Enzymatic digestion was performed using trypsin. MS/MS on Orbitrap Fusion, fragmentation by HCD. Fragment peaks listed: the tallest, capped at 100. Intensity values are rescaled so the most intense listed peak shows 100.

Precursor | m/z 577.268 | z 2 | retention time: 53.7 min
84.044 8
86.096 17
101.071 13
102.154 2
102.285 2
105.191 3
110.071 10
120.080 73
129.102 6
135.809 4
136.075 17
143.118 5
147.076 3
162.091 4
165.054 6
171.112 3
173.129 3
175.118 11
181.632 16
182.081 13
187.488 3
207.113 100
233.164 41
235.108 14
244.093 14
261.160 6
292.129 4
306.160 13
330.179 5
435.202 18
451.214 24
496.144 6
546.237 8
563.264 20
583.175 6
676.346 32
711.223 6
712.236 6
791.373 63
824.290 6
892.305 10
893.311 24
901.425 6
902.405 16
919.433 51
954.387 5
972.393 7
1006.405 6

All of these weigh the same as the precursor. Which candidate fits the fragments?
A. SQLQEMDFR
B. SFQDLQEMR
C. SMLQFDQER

SFQDLQEMR, option B. Matched b and y ions per candidate: 1 for A, 8 for B and 1 for C.

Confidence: almost certain
Peak identities: [(175.118, "y1"), (306.160, "y2"), (435.202, "y3"), (563.264, "y4"), (676.346, "y5"), (791.373, "y6"), (919.433, "y7"), (235.108, "b2"), (546.237, "y4-NH3"), (901.425, "y7-H2O"), (902.405, "y7-NH3"), (451.214, "y7-H2O++"), (207.113, "a2"), (244.093, "internal QD"), (84.044, "Imm-E-H2O"), (86.096, "Imm-L/I"), (101.071, "Imm-Q"), (120.080, "Imm-F")]